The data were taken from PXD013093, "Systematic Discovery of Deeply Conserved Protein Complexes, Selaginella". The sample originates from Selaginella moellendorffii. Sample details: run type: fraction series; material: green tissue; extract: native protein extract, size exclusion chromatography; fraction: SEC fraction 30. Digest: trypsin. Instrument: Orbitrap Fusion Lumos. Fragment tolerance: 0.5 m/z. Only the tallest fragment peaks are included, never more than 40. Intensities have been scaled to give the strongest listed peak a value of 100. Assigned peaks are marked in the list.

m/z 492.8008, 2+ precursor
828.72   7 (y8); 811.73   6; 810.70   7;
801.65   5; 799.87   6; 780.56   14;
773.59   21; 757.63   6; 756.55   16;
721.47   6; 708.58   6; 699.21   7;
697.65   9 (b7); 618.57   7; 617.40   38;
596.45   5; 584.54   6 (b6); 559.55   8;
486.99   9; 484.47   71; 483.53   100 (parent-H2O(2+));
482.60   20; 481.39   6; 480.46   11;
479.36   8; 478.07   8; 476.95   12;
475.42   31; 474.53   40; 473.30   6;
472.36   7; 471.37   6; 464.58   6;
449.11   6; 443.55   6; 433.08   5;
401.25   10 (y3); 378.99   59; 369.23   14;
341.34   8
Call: RAGLGEILR - good, 85%
Molecular formula: C42H77N15O12 | Calculated monoisotopic mass: 983.5876 Da | Precursor mass error: -0.6 ppm | Matched intensity: 21% | Bonds covered: 3 of 8 | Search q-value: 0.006 | Neutral mass: 983.587 Da